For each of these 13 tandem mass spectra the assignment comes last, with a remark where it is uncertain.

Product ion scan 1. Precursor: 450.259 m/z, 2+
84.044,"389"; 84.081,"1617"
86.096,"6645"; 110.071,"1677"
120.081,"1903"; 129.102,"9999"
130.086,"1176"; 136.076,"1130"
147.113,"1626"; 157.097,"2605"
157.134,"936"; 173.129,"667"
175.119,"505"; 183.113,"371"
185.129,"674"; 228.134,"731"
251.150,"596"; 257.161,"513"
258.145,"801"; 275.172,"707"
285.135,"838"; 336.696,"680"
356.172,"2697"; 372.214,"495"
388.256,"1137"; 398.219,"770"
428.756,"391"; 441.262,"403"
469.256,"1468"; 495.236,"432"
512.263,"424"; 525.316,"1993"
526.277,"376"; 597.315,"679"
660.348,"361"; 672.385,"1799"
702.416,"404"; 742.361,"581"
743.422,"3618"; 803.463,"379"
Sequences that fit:
  [Acetyl]-IAFHIQK as its M+1 isotope - 90%
Modified residues: acetylation on the N-terminus
Theoretical neutral mass: 897.5072 Da
Explained intensity: 79%
Bonds covered: 6 of 6
Order taken from the database: none
Peak identities: imm Q-NH3 84.044; imm K-NH3 84.081; imm L/I 86.096; imm H 110.071; imm F 120.081; y1-H2O 129.102; y1-NH3 130.086; y1 147.113; int HI 251.150; y2-H2O 257.161; y2-NH3 258.145; y2 275.172; int FH 285.135; y5++ 336.696; int AFH 356.172; y6++ 372.214; y3 388.256; int FHI 398.219; int AFHI 469.256; y4 525.316; int FHIQ 526.277; y5 672.385; y6 743.422

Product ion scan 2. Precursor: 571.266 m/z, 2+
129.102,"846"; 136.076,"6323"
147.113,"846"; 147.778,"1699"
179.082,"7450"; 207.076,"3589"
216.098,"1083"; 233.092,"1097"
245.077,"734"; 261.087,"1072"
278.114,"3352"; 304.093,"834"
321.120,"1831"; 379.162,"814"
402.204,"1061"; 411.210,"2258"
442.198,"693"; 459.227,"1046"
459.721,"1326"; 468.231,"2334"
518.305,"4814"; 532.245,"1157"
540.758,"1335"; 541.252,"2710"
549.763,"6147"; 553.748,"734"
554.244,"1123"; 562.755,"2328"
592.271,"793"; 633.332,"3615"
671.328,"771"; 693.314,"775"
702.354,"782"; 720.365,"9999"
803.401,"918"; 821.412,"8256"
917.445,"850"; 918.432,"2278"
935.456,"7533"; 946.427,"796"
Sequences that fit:
  [Acetyl]-YNTSDSQRK as its M+1 isotope - 90%
Modified residues: acetylation on the N-terminus
Theoretical neutral mass: 1139.5207 Da
Explained intensity: 57%
Bonds covered: 6 of 8
Order taken from the database: S6-R8
Peak identities: y1-H2O 129.102; imm Y 136.076; y1 147.113; int NT 216.098; y7-H2O++ 402.204; y7++ 411.210; y8-H2O++ 459.227; y8-NH3++ 459.721; y8++ 468.231; y4 518.305; y5 633.332; y6-H2O 702.354; y6 720.365; y7-H2O 803.401; y7 821.412; y8-H2O 917.445; y8-NH3 918.432; y8 935.456

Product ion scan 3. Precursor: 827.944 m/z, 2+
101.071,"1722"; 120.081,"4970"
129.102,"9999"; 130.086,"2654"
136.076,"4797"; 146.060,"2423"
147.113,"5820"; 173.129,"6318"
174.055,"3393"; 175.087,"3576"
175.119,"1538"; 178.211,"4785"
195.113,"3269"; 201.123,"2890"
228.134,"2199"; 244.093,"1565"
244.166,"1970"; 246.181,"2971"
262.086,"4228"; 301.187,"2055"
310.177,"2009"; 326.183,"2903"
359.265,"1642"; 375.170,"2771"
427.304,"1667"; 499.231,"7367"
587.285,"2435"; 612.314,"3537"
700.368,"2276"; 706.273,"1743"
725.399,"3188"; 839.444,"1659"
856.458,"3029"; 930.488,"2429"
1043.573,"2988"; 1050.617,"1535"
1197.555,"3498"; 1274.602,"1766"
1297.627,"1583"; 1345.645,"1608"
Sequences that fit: no peptide assigned

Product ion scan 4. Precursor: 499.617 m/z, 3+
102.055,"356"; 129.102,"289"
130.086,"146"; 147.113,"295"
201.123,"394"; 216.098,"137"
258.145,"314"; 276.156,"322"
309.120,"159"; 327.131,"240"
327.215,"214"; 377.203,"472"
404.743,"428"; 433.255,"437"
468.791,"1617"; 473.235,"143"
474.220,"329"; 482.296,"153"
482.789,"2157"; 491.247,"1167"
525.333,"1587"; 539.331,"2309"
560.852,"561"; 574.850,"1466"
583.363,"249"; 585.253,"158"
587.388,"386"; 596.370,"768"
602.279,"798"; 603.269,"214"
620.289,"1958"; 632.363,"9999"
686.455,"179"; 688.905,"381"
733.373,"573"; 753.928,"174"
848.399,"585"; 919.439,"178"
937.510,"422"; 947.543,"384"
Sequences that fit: unassigned

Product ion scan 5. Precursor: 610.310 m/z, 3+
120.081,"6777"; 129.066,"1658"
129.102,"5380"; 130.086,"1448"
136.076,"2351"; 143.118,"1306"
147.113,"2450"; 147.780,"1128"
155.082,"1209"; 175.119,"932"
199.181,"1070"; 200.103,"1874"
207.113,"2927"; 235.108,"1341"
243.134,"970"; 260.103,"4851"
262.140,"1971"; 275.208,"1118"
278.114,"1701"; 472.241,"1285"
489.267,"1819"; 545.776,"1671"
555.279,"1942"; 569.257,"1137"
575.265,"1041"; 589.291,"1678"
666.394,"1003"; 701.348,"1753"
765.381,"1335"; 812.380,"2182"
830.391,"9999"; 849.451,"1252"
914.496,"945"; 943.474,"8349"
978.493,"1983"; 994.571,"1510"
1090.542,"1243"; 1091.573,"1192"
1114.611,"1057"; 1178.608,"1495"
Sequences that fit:
  AGAVSTYSIEALM[Oxidation]QDKK as its M+1 isotope - 99%
Modified residues: oxidation on M13
Theoretical neutral mass: 1826.9084 Da
Explained intensity: 29%
Bonds covered: 9 of 16
Order taken from the database: A1-G2, S5-Y7, A11-D15
Peak identities: b2 129.066; y1-H2O 129.102; y1-NH3 130.086; imm Y 136.076; y1 147.113; b3 200.103; y2 275.208; y13++ 765.381; y7 849.451; y8-CH4SO 914.496; y8 978.493; y9 1091.573; y10-CH4SO 1114.611; y10 1178.608

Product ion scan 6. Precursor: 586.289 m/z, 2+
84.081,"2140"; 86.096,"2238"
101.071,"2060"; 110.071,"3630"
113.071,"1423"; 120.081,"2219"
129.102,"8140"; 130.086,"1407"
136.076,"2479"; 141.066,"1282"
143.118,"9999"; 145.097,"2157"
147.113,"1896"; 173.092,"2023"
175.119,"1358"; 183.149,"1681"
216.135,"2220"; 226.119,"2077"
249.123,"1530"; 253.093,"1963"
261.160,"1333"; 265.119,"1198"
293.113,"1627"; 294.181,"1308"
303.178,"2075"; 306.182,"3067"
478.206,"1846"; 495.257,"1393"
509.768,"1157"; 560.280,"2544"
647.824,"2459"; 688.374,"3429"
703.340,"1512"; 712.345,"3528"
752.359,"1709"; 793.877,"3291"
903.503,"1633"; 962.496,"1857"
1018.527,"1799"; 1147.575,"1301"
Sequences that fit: unidentified

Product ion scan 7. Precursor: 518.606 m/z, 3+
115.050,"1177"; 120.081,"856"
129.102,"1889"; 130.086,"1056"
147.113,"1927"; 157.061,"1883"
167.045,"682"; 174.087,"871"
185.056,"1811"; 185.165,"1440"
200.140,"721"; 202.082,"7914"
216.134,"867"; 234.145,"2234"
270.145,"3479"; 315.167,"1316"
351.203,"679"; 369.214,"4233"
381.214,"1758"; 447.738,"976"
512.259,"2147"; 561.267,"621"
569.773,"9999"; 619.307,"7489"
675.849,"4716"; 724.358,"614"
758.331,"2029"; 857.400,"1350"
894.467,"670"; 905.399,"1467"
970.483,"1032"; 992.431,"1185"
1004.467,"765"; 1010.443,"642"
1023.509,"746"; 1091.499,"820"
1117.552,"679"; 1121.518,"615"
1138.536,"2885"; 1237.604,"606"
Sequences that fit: unassigned

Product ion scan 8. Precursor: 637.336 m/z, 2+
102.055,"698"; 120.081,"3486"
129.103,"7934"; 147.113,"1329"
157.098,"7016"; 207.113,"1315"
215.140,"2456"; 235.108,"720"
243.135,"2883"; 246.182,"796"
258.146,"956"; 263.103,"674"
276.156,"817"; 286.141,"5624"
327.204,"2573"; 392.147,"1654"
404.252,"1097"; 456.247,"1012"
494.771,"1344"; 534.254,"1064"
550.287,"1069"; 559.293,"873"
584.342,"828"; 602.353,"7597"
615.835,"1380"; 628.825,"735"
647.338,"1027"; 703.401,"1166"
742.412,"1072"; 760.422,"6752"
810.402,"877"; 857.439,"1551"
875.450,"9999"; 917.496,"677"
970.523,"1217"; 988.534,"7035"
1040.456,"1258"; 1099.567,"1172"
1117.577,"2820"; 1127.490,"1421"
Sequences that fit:
  [Acetyl]-LELDGTPTKEK as its M+1 isotope - 99%
Modified residues: acetylation on the N-terminus
Theoretical neutral mass: 1271.6609 Da
Explained intensity: 75%
Bonds covered: 9 of 10
Order taken from the database: P7-T8
Peak identities: imm E 102.055; y1-H2O 129.103; y1 147.113; int EL-CO 215.140; int EL 243.135; y2-H2O 258.146; y2 276.156; int LDG 286.141; int PTK 327.204; y3 404.252; int PTKE 456.247; y9++ 494.771; y10-H2O++ 550.287; y10++ 559.293; y5-H2O 584.342; y5 602.353; y6 703.401; y7-H2O 742.412; y7 760.422; y8-H2O 857.439; y8 875.450; y9-H2O 970.523; y9 988.534; y10-H2O 1099.567; y10 1117.577

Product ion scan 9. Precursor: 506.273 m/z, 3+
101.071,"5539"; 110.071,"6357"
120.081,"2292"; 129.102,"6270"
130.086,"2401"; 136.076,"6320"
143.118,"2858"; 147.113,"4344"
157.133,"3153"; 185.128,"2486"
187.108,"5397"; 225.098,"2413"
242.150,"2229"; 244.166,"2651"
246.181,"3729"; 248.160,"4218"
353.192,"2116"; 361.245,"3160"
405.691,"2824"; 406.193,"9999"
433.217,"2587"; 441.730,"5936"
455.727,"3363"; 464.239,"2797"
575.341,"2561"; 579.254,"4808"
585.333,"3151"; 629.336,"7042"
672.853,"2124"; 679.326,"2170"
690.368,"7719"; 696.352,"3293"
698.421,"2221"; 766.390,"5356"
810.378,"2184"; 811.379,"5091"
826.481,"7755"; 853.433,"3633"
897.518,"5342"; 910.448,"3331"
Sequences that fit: unidentified

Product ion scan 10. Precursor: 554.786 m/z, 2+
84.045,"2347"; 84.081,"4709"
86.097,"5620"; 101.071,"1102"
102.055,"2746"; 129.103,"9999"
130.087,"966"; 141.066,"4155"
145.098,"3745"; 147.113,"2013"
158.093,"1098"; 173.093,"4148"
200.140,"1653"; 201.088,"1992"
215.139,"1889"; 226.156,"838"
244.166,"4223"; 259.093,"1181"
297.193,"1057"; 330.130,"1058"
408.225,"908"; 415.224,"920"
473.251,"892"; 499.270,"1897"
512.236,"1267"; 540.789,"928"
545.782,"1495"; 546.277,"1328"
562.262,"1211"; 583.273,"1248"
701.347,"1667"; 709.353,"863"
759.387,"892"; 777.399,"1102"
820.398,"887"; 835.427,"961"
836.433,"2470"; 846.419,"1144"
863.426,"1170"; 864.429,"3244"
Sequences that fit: no peptide assigned

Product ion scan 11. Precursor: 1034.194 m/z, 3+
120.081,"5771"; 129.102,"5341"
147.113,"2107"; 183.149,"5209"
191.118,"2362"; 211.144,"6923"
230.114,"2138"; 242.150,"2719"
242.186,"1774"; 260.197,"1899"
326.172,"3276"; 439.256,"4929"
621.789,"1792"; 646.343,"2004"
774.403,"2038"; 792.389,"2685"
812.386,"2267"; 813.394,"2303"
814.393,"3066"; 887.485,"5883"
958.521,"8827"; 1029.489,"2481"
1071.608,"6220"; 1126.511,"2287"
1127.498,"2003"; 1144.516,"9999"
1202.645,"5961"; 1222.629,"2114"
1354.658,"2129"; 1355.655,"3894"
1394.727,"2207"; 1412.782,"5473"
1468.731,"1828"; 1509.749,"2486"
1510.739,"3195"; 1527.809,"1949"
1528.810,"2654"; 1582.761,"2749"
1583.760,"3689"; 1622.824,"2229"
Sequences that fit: unassigned

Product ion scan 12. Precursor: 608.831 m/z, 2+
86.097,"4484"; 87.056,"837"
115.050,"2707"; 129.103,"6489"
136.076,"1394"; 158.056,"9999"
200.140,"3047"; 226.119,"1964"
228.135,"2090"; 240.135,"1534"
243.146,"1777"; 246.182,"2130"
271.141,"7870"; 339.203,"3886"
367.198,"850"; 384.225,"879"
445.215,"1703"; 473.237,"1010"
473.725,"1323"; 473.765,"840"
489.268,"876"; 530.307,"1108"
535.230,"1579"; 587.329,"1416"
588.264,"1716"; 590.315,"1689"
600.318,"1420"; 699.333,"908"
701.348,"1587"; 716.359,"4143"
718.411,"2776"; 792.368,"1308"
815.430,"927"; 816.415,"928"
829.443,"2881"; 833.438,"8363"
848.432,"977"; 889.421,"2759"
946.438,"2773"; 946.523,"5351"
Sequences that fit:
  [Acetyl]-N[Deamidated]LIDKTNEKV - 60%
  [Acetyl]-NLIDKTNEKV as its M+1 isotope - 30%
Peak identities for the first candidate: imm L/I 86.097; imm N 87.056; y2 246.182; int KTNE 473.237; y8++ 473.765; y4 489.268; y9++ 530.307; y5 590.315; p-NH3++ 600.318; y6 718.411; y7-H2O 815.430; y7-NH3 816.415; y7 833.438; y8 946.523

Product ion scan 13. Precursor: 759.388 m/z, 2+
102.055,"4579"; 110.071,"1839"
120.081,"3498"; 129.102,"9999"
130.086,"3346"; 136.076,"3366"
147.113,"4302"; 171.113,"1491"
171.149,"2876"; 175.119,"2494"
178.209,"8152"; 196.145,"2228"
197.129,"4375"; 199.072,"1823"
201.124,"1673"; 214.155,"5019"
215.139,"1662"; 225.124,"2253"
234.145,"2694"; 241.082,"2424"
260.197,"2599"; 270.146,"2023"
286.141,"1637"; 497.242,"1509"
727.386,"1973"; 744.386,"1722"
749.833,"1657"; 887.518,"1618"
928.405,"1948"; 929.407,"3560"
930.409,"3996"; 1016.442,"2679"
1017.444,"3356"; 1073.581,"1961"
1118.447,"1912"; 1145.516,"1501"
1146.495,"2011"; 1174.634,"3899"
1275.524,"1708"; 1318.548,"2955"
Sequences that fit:
  IN[Deamidated]N[Deamidated]TNTENIEIIK - 98%
Modified residues: deamidation on N2 and deamidation on N3
Theoretical neutral mass: 1516.7621 Da
Explained intensity: 33%
Bonds covered: 5 of 12
Order taken from the database: I1-N3, N5-I9, E10-I11
Peak identities: imm E 102.055; y1-H2O 129.102; y1-NH3 130.086; y1 147.113; a2 201.124; y2 260.197; b9 1016.442; b9 iso1 1017.444; y9 1073.581; y10 1174.634

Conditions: Taxonomy: Borreliella burgdorferi. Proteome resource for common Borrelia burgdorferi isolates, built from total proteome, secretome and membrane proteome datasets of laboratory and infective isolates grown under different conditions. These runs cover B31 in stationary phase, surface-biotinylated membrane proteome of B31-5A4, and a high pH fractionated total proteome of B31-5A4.